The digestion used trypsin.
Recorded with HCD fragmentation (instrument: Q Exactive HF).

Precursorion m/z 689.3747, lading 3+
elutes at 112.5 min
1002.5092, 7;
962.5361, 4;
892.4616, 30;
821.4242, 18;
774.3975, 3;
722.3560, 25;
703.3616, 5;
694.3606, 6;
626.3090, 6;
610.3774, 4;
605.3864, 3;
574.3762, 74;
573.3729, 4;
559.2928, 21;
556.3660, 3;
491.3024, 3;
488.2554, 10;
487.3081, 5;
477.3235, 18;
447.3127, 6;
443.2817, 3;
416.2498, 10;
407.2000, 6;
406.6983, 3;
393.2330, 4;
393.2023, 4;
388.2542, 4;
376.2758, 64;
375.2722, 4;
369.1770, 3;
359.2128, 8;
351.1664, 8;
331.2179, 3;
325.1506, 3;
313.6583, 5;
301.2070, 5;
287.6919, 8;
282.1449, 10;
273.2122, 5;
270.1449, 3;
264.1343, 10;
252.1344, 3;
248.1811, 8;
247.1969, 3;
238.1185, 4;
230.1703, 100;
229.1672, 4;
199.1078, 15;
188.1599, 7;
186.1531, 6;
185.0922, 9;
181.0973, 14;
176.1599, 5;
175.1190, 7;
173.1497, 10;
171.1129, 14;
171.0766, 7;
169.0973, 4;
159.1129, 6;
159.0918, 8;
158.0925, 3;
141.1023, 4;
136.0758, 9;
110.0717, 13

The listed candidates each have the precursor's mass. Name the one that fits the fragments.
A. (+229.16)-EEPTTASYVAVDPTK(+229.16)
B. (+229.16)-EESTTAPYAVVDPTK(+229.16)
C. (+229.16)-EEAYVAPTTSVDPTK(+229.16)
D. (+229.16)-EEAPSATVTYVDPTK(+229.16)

Choose C, (+229.16)-EEAYVAPTTSVDPTK(+229.16).

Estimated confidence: high
Interpreted peaks:
230.1703	whole tag
574.3762	y3
376.2758	y1
892.4616	b6
722.3560	b4
559.2928	b3
821.4242	b5
477.3235	y2
199.1078	internal PT
181.0973	internal PT-18
171.1129	internal VA
488.2554	b2
136.0758	imm(Y)
359.2128	b1
287.6919	y3^2+
694.3606	a4
169.0973	internal AP
141.1023	internal AP-28
331.2179	a1
556.3660	y3-18
270.1449	internal APT
252.1344	internal APT-18